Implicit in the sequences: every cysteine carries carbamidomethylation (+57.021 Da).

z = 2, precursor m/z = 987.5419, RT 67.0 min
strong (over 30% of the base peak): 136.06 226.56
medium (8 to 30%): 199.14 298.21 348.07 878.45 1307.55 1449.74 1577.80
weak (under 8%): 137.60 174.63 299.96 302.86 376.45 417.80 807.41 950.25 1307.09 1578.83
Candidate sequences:
- VVVVGAGSGGLTVANQIYNR	0.90
Mods: none
Molecular formula: C86H144N26O27
Mass error: -0.1 ppm
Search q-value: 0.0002
Protein: Sulfide:quinone oxidoreductase, mitochondrial (FOMPIDRAFT_148205, S8ESX1)
Protein positions: 36-55
Stretches of unproven order: G5-A6, G7-V13, N15-R20
Matched peaks:
y6	807.41
y7	878.45
y14	1449.74
y16	1577.80
b2	199.14
b3	298.21

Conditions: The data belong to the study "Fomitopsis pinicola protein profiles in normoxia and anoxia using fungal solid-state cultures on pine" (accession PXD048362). Source organism: Fomitopsis pinicola. Proteins were digested with trypsin. The measurements were made on Orbitrap Exploris 480.